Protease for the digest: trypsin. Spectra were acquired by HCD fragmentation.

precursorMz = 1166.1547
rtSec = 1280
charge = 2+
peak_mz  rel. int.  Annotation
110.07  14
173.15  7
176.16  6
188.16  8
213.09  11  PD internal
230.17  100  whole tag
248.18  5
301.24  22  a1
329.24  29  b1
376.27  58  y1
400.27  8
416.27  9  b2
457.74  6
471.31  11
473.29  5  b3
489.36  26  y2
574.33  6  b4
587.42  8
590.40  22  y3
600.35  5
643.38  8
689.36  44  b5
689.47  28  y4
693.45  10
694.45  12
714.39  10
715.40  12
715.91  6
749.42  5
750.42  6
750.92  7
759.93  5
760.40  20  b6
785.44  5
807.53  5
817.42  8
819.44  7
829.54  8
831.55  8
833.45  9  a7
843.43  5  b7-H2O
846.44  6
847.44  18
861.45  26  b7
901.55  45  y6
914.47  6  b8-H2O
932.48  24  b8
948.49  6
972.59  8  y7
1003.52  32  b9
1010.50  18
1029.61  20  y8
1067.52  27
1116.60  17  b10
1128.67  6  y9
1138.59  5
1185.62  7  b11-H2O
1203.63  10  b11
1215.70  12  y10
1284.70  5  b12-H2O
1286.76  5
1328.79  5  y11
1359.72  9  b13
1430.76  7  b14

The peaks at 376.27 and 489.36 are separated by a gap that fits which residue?
The interval measures 113.09 and matches leucine or isoleucine (L/I), residue mass 113.08.

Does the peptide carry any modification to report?
Yes: a TMT 6/10/11-plex tag on the N-terminus and a TMT 6/10/11-plex tag on K20.

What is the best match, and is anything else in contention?
(+229.16)-VSGTDATAALSVGAPDVTLK(+229.16)
Reliability: 0.99
Next best: -

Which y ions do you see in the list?
y1, y2, y3, y4, y6, y7, y8, y9, y10 and y11.

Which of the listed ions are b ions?
b1, b2, b3, b4, b5, b6, b7, b8, b9, b10, b11, b13 and b14.

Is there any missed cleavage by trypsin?
There are none.

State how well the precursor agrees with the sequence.
From the calculated m/z, 1166.1622, an error of -6.4 ppm follows.